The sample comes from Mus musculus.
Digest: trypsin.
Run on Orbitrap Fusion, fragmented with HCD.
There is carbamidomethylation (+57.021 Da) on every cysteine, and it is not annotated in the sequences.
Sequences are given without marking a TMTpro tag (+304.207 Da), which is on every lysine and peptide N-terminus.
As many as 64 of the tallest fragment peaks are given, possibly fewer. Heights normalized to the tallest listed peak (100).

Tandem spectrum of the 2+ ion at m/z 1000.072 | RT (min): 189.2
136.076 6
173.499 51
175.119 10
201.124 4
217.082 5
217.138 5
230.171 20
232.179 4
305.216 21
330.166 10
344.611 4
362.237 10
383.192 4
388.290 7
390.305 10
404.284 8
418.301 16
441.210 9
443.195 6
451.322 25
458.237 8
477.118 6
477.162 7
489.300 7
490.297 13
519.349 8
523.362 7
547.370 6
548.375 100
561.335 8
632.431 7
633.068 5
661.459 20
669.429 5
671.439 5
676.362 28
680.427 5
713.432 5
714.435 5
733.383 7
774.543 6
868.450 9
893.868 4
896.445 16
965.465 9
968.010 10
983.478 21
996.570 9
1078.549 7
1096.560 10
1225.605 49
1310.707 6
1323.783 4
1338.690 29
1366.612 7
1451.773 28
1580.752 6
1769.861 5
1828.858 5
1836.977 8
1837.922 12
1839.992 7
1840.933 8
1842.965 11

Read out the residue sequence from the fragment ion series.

Precursor: m/z 1000.072; charge: 2+; neutral mass: 1998.129 Da.

The y ions, taken from the C-terminus, build up from water plus a proton (19.018):
y1 451.322: +432.304 = K(+304.21)
y2 548.375: +97.053 = P
y3 661.459: +113.084 = L/I
y4 774.543: +113.084 = L/I
y ion 1323.783: +549.240 = an open gap
Between the last y ion and the whole peptide (MH+): 675.35 = an open gap

b ions in order from the N-terminus, measured from a proton (1.007):
b1 362.237: +361.230 = G with the terminal +304.21
b2 490.297: +128.060 = Q
b3 561.335: +71.038 = A
b4 676.362: +115.027 = D
b5 733.383: +57.021 = G
b6 896.445: +163.062 = Y
b7 983.478: +87.033 = S
b8 1096.560: +113.082 = L/I
b9 1225.605: +129.045 = E
b10 1338.690: +113.085 = L/I
b11 1451.773: +113.083 = L/I
Last b ion to whole peptide (MH+, less water): 529.35 = a gap (could be K(+304.21) + P, in either order)

The matched peptide reads GQADGYSLEILPK and has a calculated mass of 1998.128 Da. The steps do not tell L from I, so the letters chosen there are not shown by the ladders.

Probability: 0.99
Peak labels:
548.375,y2
1225.605,b9
1338.690,b10
676.362,b4
1451.773,b11
451.322,y1
305.216,intact tag
983.478,b7
661.459,y3
896.445,b6
490.297,b2
330.166,internal-SLE
362.237,b1
1096.560,b8
965.465,b7-H2O
868.450,a6
561.335,b3
733.383,b5
1078.549,b8-H2O
774.543,y4
136.076,immonium Y
1323.783,y9
201.124,internal-SL